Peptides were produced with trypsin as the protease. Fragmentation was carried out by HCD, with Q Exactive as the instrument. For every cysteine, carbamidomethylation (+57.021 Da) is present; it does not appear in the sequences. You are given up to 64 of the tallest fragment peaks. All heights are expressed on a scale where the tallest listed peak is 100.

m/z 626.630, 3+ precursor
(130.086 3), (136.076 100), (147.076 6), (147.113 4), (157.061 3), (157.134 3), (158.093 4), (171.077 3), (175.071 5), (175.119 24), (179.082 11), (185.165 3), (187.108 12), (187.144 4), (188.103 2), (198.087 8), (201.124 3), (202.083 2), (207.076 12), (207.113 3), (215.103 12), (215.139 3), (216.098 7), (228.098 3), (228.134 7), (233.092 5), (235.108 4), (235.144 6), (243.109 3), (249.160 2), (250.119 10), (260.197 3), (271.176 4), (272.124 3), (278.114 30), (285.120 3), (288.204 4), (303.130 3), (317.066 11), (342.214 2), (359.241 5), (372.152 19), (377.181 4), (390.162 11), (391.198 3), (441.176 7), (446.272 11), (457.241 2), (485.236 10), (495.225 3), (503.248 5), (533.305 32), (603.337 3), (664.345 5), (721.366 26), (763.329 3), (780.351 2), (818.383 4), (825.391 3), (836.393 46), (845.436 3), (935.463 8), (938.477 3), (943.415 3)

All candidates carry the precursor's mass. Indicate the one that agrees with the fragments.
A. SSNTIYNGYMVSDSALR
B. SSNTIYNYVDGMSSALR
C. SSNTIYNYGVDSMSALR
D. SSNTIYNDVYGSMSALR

B - SSNTIYNYVDGMSSALR. Counting the matched b and y ions gives 8 for A, 14 for B, 11 for C and 10 for D.

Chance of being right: 99%
Peaks accounted for: [(136.076, "immonium Y"), (147.076, "a(2)"), (157.061, "b(2)-H2O"), (158.093, "y(1)-NH3"), (175.071, "b(2)"), (175.119, "y(1)"), (187.108, "internal VD-CO"), (187.144, "internal TI-CO"), (188.103, "internal NT-CO"), (198.087, "internal NT-H2O"), (202.083, "internal SN"), (215.103, "internal VD"), (215.139, "internal TI"), (216.098, "internal NT"), (250.119, "internal YN-CO"), (271.176, "y(2)-NH3"), (272.124, "internal VDG"), (278.114, "internal YN"), (285.120, "internal SNT-H2O"), (288.204, "y(2)"), (303.130, "internal SNT"), (342.214, "y(3)-NH3"), (359.241, "y(3)"), (372.152, "b(4)-H2O"), (377.181, "internal NYV"), (390.162, "b(4)"), (391.198, "internal IYN"), (441.176, "internal YNY"), (446.272, "y(4)"), (485.236, "b(5)-H2O"), (503.248, "b(5)"), (533.305, "y(5)"), (664.345, "y(6)"), (721.366, "y(7)"), (763.329, "b(7)-NH3"), (780.351, "b(7)"), (818.383, "y(8)-H2O"), (836.393, "y(8)"), (935.463, "y(9)"), (943.415, "b(8)")]